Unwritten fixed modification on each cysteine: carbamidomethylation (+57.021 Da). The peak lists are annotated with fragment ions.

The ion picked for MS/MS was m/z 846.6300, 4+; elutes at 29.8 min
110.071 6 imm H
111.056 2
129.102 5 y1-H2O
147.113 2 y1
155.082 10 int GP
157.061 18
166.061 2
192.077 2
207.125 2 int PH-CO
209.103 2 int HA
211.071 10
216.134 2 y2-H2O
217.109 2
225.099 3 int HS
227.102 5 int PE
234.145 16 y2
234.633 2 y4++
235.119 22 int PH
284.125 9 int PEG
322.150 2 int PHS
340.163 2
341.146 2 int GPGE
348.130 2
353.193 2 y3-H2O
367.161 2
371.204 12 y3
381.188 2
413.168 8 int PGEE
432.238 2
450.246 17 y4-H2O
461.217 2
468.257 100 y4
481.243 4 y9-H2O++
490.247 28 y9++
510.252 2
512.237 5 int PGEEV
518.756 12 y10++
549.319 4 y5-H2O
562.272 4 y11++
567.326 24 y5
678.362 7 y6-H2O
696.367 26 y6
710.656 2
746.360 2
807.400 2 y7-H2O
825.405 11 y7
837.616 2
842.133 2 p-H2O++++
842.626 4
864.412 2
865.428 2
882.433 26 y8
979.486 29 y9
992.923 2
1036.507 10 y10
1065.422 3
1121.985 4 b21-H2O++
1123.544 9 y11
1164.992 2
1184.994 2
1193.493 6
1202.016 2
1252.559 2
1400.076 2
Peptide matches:
1. [+42.0106]-AHLTCEAGQGIPEGTCHAAQESGPGEEVPHSK - 0.90
Theoretical neutral mass: 3382.4943 Da | Backbone bonds with an ion: 11 of 31 | From protein: KN motif and ankyrin repeat domain-containing protein 4 (KANK4, Q5T7N3) | Protein positions: 710-741 | Protein's organism: Homo sapiens | Measured neutral mass: 3382.491 Da | Stretches of unproven order: A1-E21

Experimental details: Sample: Homo sapiens. MS2 fragmentation method: HCD.